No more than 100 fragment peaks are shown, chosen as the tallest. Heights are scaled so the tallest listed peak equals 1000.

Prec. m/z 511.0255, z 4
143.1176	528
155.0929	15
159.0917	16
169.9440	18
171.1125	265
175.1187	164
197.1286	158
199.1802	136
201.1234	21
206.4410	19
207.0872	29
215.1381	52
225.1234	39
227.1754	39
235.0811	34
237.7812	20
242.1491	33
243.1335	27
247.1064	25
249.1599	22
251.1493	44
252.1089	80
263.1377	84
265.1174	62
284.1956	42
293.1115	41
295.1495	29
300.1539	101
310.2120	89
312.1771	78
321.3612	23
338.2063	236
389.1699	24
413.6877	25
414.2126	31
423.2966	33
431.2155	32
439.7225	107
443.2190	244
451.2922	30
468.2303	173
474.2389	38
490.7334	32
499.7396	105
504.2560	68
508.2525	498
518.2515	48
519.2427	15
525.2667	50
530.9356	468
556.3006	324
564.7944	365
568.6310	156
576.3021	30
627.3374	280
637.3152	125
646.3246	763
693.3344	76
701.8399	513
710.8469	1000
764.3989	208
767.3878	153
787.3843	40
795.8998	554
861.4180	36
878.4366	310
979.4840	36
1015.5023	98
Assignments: 175.12 y1 +R, 312.18 y2 +H, 443.22 y3 +M, 556.30 y4 +I, 627.34 y5 +A, 764.40 y6 +H, 878.44 y7 +N, 439.72 y7^2+, 1015.50 y8 +H, 508.25 y8^2+, 564.79 y9^2+ +L, 646.32 y10^2+ +Y, 431.22 y10^3+, 710.85 y11^2+ +E, 474.24 y11^3+, 767.39 y12^2+ +L, 795.90 y13^2+ +G, 530.94 y13^3+, 568.63 y14^3+ +L, 225.12 b2 +[-17.0265]-QL, 338.21 b3 +L, 451.29 b4 +L, 295.15 y2-NH3, 861.42 y7-NH3, 499.74 y8-NH3^2+, 701.84 y11-H2O^2+, 787.38 y13-NH3^2+, 197.13 a2, 310.21 a3, 423.30 a4, 143.12 internal LG-CO, 171.11 internal LG, 199.18 internal LL-CO, 215.14 internal LE-CO, 227.18 internal LL, 243.13 internal LE, 251.15 internal LH, 252.11 internal HN, 265.12 internal EY-CO, 284.20 internal LLG, 293.11 internal EY, 300.15 internal GLE, 389.17 internal HNH, 414.21 internal YLH
Best candidate: [-17.0265]-QLLLGLEYLHNHAIMHR [99%]
Chemical formula: C93H145N27O23S; Precursor error: +0.1 ppm; Cleavages seen: 15 of 16; Observed mass: 2040.073 Da

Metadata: The sample under study is from Arabidopsis thaliana. Sample details: strain: PSB-D; material: cell suspension culture. Proteolytic enzyme: trypsin. Measurements were performed with Q Exactive as the instrument.